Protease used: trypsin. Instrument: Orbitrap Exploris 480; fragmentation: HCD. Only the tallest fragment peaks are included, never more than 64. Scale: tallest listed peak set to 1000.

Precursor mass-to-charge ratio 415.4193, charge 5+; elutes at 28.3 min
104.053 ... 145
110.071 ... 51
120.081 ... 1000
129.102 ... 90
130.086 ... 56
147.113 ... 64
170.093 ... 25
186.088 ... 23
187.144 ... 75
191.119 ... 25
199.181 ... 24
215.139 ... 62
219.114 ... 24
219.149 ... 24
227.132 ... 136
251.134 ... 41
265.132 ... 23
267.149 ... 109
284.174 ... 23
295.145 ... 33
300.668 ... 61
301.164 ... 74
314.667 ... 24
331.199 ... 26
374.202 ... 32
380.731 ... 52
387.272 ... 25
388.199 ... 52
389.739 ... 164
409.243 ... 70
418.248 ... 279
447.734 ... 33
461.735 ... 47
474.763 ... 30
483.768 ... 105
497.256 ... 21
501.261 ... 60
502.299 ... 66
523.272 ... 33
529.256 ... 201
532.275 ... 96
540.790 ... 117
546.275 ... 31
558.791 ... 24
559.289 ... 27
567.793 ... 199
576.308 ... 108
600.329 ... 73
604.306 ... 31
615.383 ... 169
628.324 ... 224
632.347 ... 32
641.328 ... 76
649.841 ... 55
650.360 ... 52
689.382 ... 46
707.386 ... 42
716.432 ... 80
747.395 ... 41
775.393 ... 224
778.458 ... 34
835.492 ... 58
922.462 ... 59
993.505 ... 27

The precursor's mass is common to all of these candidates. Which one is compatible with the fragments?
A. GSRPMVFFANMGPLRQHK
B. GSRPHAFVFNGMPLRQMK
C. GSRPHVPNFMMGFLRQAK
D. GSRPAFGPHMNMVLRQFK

A
Matching the b and y ions to the spectrum gives 22 for A, 3 for B, 4 for C and 3 for D.

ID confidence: confident
What each peak is: 104.053 -> Imm-M, 110.071 -> Imm-H, 120.081 -> Imm-F, 129.102 -> y_1-H2O, 130.086 -> y_1-NH3, 147.113 -> y_1, 186.088 -> int. AN, 191.119 -> int. FA-CO, 219.114 -> int. FA, 265.132 -> b_5²⁺, 267.149 -> y_2-NH3, 284.174 -> y_2, 295.145 -> int. FF, 301.164 -> b_3, 314.667 -> b_6²⁺, 388.199 -> b_7²⁺, 389.739 -> y_6²⁺, 418.248 -> y_7²⁺, 461.735 -> b_8²⁺, 483.768 -> y_8²⁺, 497.256 -> b_9²⁺, 501.261 -> a_5, 529.256 -> b_5, 532.275 -> y_9-NH3²⁺, 540.790 -> y_9²⁺, 559.289 -> y_14³⁺, 567.793 -> y_10-NH3²⁺, 576.308 -> y_10²⁺, 600.329 -> a_6, 628.324 -> b_6, 641.328 -> y_11-NH3²⁺, 649.841 -> y_11²⁺, 747.395 -> a_7, 775.393 -> b_7, 778.458 -> y_6, 835.492 -> y_7, 922.462 -> b_8, 993.505 -> b_9